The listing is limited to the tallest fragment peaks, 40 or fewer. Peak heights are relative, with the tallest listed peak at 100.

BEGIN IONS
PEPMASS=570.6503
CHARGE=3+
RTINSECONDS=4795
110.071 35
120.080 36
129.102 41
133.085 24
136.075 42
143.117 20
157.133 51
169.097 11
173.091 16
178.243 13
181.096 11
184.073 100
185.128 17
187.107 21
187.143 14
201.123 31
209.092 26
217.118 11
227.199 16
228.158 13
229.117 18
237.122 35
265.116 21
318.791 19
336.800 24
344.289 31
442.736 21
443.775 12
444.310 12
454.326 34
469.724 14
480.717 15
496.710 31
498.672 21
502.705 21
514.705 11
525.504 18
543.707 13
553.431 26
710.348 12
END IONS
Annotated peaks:
110.071	H immonium
136.075	Y immonium
157.133	a2
185.128	b2
Putative peptide: ALTYLMLANHLVHTL (prob. 0.60); else anything else (prob. 0.40)

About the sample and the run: Sample from Homo sapiens. Recorded for this sample: material: tumor tissue; clinical group: clear cell renal cell carcinoma; extract: HLA class II peptides (Tü39 and L243 immunoprecipitation). The analysis was done without digesting the sample with a protease. The mass spectrometer used was LTQ Orbitrap, with HCD as the fragmentation method.